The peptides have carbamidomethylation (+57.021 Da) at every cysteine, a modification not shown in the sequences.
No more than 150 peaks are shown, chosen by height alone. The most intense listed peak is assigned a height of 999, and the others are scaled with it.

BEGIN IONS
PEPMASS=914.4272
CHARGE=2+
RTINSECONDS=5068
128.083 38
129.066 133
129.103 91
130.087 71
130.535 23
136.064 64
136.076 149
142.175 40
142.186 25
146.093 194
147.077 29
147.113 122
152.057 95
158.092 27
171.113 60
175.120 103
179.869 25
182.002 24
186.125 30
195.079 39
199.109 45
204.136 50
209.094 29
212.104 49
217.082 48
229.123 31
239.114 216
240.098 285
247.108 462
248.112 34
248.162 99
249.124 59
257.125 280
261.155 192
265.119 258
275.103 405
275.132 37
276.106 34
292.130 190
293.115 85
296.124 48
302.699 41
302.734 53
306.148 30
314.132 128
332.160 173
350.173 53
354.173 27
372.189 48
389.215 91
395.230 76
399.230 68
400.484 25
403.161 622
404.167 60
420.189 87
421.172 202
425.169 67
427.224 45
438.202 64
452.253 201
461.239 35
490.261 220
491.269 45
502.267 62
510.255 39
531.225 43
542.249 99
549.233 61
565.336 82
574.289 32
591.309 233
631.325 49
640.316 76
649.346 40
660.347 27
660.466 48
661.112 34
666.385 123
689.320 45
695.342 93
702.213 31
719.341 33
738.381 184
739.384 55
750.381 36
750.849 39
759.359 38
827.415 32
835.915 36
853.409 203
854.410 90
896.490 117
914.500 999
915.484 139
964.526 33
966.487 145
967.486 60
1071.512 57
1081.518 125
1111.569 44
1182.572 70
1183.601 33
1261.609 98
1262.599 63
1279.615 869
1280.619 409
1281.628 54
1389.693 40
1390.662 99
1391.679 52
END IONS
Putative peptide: EYQQPTDIDFTTQGGK, confident, 99%
Mods: none
Monoisotopic mass: 1826.8323 Da
Precursor mass error: +4.1 ppm
Intensity explained: 57%
Protein's organism: Caenorhabditis elegans
Observed mass: 1826.840 Da
Residues the ladder does not order: E1-Y2
Assignments: 147.11: y1; 204.14: y2; 261.16: y3; 389.22: y4; 490.26: y5; 591.31: y6; 738.38: y7; 853.41: y8; 966.49: y9; 1081.52: y10; 1182.57: y11; 1279.62: y12; 640.32: y12 2+; 293.12: b2; 421.17: b3; 549.23: b4; 129.10: y1-H2O; 130.09: y1-NH3; 186.13: y2-H2O; 372.19: y4-NH3; 574.29: y6-NH3; 1261.61: y12-H2O; 1389.69: y13-H2O; 1390.66: y13-NH3; 695.34: y13-H2O 2+; 759.36: y14-H2O 2+; 275.10: b2-H2O; 403.16: b3-H2O; 531.23: b4-H2O; 265.12: a2; 171.11: int. PT-CO; 199.11: int. PT; 217.08: int. TD; 249.12: int. FT; 257.13: int. QQ; 292.13: int. YQ; 332.16: int. FTT-H2O; 350.17: int. FTT; 420.19: int. YQQ; 542.25: int. PTDID; 689.32: int. PTDIDF; 136.08: immonium Y; 276.11: b2-H2O iso1; 404.17: b3-H2O iso1; 491.27: y5 iso1; 739.38: y7 iso1; 854.41: y8 iso1; 967.49: y9 iso1; 1280.62: y12 iso1; 1281.63: y12 iso2

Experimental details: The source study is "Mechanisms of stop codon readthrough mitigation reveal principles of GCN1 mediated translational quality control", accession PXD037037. Organisms in this study: Caenorhabditis elegans and Homo sapiens. Digestion protease: trypsin. Precursors were fragmented using HCD; instrument: Q Exactive HF.